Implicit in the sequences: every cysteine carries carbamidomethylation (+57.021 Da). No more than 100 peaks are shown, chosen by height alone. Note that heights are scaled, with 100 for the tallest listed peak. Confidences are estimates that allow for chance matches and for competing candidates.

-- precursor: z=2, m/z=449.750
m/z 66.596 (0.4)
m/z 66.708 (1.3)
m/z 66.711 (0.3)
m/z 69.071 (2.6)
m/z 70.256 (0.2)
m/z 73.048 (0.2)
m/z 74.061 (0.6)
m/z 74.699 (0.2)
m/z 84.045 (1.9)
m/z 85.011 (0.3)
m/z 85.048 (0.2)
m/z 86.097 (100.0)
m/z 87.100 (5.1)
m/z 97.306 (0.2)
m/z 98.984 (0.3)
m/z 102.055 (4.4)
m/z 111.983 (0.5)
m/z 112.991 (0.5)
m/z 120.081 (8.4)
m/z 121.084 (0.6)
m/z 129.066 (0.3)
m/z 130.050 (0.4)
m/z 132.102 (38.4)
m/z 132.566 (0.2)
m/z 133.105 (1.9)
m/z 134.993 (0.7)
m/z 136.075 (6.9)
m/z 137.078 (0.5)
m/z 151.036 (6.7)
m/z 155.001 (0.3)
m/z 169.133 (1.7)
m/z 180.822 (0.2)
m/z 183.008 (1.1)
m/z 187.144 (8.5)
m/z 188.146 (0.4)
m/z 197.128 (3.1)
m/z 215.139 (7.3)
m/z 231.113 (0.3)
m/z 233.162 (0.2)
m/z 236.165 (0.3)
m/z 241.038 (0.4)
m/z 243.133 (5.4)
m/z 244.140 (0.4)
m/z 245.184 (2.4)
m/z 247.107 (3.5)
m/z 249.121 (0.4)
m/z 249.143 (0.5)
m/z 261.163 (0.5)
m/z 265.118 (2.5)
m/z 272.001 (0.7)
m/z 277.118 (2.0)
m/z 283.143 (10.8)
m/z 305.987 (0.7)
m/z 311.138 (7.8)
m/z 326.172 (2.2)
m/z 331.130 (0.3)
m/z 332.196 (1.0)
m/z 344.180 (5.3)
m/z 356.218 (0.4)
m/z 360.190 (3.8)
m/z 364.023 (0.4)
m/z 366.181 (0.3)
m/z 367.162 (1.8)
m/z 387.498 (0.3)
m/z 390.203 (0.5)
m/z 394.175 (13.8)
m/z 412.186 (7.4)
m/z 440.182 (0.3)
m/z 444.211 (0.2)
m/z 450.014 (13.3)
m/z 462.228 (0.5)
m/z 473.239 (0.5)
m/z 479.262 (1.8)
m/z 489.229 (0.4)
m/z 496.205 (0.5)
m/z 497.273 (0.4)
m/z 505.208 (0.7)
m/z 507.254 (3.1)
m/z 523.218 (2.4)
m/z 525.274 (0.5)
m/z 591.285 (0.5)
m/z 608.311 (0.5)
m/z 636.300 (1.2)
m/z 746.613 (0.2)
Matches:
* FYTIEIL: 85%
* something else: 15%
Calculated monoisotopic mass: 897.4848 Da | Intensity explained: 82% | Cleavages seen: 5 of 6 | Taxon: Homo sapiens | Measured neutral mass: 897.485 Da
Fragment matches: y1 (132.102) | y2 (245.184) | b2 (311.138) | b3 (412.186) | b4 (525.274) | y3-H2O (356.218) | b3-H2O (394.175) | b4-H2O (507.254) | b5-H2O (636.300) | a2 (283.143) | a4 (497.273) | internal TI-CO (187.144) | internal TI-H2O (197.128) | internal TI (215.139) | internal IE (243.133) | internal YT-H2O (247.107) | internal YT (265.118) | internal TIE-H2O (326.172) | internal TIE (344.180) | imm(T) (74.061) | imm(E-H2O) (84.045) | imm(L/I) (86.097) | imm(E) (102.055) | imm(F) (120.081) | imm(Y) (136.075) | imm(E-H2O) isotope (85.048) | imm(L/I) isotope (87.100) | imm(F) isotope (121.084) | y1 isotope (133.105) | imm(Y) isotope (137.078) | internal TI-CO isotope (188.146) | internal IE isotope (244.140)

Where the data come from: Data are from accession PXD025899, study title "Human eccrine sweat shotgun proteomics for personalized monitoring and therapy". Sample organism: Homo sapiens. Sample details: material: eccrine sweat; clinical group: healthy. The digestion used trypsin. Instrument for these spectra: Q Exactive Plus. Processing: isotope clusters collapsed and converted to charge 1; other peaks left as measured.